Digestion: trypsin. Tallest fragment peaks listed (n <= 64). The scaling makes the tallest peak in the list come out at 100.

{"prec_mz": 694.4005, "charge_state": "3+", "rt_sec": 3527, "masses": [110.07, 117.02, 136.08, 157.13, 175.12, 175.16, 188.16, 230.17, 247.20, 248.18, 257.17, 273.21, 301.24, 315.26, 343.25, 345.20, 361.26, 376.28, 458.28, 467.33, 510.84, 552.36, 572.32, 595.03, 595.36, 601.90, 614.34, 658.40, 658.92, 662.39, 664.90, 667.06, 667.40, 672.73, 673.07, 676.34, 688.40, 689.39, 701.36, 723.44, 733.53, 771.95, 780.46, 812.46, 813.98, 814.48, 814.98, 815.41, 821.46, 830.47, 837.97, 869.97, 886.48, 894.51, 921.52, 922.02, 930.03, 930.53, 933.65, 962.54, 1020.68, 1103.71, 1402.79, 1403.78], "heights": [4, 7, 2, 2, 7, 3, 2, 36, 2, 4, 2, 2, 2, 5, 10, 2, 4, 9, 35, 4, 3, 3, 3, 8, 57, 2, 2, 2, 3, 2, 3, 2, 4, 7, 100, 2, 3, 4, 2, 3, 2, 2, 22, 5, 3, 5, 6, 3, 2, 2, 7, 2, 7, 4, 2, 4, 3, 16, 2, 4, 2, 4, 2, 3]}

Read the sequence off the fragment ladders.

Neutral precursor mass: 2080.180 Da, from m/z 694.4005 at charge 3+.

The y ladder begins at 19.018 (water plus a proton) and is read from the C-terminus:
y1 376.28: +357.26 = K(+229.16)
y2 733.53: +357.25 = K(+229.16)
y4 933.65: +200.12 = a gap that fits L/I + S, or T + V (order open)
y5 1020.68: +87.03 = S
Delta mass, final y ion to intact peptide (MH+): 1060.51 = a stretch that the mass alone does not identify

b ions read from the N-terminal end; the starting point is a proton (1.007):
b1 343.25: +342.24 = L/I with the terminal +229.16
b2 458.28: +115.03 = a gap consistent with D
b3 572.32: +114.04 = N
b4 701.36: +129.04 = E
b5 815.41: +114.05 = N

Joining the ladders at b 815.41 and y 1020.68: 246.10 = a gap that fits M(+15.99) + V (order open)

These singly charged ions give only part of the sequence: [+229.1629]-L[115.03 Da]NEN[246.10 Da]S[200.12 Da]K[+229.1629]K[+229.1629]. Read L as L or I.

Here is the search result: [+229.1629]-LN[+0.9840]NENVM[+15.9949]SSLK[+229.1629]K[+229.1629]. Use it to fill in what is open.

115.03 = N[+0.9840] (calculated 115.027)
246.10 = VM[+15.9949] (calculated 246.104)
200.12 = SL (calculated 200.116)
Peptide mass: 2080.181 Da (calculated).

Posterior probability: 99%
Labelled peaks: tag ion (230.17), a1 (315.26), b1 (343.25), y1 (376.28), b2 (458.28), y4++ (467.33), y5++ (510.84), b3 (572.32), prec-CH4SO+++ (673.07), prec-H2O+++ (688.40), b4 (701.36), y2 (733.53), y10-CH4SO++ (780.46), y10++ (812.46), b5 (815.41), y11-CH4SO++ (837.97), y11++ (869.97), y4 (933.65), y5 (1020.68), y6-CH4SO (1103.71)